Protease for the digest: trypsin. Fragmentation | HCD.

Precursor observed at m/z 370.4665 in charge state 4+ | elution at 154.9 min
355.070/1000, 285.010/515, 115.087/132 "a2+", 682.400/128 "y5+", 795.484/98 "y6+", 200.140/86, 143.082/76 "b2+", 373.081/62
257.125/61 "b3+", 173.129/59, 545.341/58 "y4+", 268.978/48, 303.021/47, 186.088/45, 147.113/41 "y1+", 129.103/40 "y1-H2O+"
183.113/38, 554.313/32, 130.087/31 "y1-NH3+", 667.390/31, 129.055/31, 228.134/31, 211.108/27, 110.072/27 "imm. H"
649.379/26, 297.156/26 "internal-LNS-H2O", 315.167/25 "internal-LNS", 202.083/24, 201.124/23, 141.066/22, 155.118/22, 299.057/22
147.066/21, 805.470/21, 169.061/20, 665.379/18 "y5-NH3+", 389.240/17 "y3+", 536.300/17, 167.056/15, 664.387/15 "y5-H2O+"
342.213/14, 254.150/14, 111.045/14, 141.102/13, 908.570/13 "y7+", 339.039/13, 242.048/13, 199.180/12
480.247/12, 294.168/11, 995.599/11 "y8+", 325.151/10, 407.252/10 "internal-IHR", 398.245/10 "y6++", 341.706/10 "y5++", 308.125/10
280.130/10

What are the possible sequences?
- AANLNSIIHRLEK: 0.99

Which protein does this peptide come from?
Homeobox protein cut-like 1 (CUX1, P39880), residues 1481 to 1493.

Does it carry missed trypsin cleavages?
Missed cleavages: 1; C-terminal to R10.